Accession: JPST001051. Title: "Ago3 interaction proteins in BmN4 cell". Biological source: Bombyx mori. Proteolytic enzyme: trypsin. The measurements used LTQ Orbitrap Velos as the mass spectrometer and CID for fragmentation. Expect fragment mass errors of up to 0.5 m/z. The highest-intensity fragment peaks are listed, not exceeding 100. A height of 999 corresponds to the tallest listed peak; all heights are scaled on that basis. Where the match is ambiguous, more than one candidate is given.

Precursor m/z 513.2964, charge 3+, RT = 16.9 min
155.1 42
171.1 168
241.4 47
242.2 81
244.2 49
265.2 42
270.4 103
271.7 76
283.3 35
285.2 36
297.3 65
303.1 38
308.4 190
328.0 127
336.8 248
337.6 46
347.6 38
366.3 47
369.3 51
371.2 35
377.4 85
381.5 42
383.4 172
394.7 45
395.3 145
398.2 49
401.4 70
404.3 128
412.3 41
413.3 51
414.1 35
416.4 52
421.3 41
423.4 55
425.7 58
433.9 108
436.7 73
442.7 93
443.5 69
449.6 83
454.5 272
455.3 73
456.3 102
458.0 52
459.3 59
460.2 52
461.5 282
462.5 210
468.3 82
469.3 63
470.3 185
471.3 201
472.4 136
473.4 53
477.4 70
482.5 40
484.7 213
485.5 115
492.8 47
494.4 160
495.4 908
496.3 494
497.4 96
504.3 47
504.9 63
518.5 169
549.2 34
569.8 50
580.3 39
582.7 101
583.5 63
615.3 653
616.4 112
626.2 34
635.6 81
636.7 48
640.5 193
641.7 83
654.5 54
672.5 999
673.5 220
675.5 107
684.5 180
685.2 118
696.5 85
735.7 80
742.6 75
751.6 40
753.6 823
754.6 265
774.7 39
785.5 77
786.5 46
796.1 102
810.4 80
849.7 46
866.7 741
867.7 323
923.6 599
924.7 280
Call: AVVLEQILGPGGGTAR, almost certain
Modifications: none
Elemental formula: C67H116N20O21
Explained intensity: 50%
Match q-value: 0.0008
Observed mass: 1536.867 Da
Order not shown by the fragments: A1-V2, E5-Q6, G13-R16
Peaks accounted for: 672.5 -> y8; 753.6 -> b7; 866.7 -> b8; 615.3 -> y7; 923.6 -> b9; 867.7 -> b8 M+1; 461.5 -> y5; 924.7 -> b9 M+1; 754.6 -> b7 M+1; 336.8 -> y8++; 673.5 -> y8 M+1; 640.5 -> b6; 308.4 -> y7++; 684.5 -> y14++; 383.4 -> b4; 518.5 -> y6; 494.4 -> b5-H2O; 404.3 -> y4; 616.4 -> y7 M+1; 433.9 -> b8++; 270.4 -> b3; 641.7 -> b6 M+1; 785.5 -> y9; 786.5 -> y9 M+1